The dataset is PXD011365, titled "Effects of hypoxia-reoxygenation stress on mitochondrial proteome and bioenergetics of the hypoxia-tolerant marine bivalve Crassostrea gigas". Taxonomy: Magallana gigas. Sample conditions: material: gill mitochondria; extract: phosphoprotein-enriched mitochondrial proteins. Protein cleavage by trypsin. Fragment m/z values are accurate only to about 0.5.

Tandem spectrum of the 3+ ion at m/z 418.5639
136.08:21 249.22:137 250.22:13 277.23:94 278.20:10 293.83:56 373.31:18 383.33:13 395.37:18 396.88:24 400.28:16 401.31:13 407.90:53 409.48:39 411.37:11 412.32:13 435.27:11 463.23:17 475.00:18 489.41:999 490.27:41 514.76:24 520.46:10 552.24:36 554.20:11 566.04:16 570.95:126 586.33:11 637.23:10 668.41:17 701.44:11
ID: LYYIDPVKDK
Probability: 0.99
Mods: none
Formula: C60H92N12O17
Calculated mass: 1252.6703 Da
Precursor neutral mass: 1252.670 Da
Explained peaks:
136.08 21 Y immonium
249.22 137 a2+
250.22 13 n/a
277.23 94 b2+
278.20 10 n/a
293.83 56 y5++
373.31 18 n/a
383.33 13 n/a
395.37 18 n/a
396.88 24 n/a
400.28 16 n/a
401.31 13 n/a
407.90 53 y7++
409.48 39 n/a
411.37 11 n/a
412.32 13 n/a
435.27 11 n/a
463.23 17 n/a
475.00 18 n/a
489.41 999 y4+ or y8++
490.27 41 n/a
514.76 24 n/a
520.46 10 n/a
552.24 36 n/a
554.20 11 n/a
566.04 16 n/a
570.95 126 y9++
586.33 11 n/a
637.23 10 n/a
668.41 17 n/a
701.44 11 n/a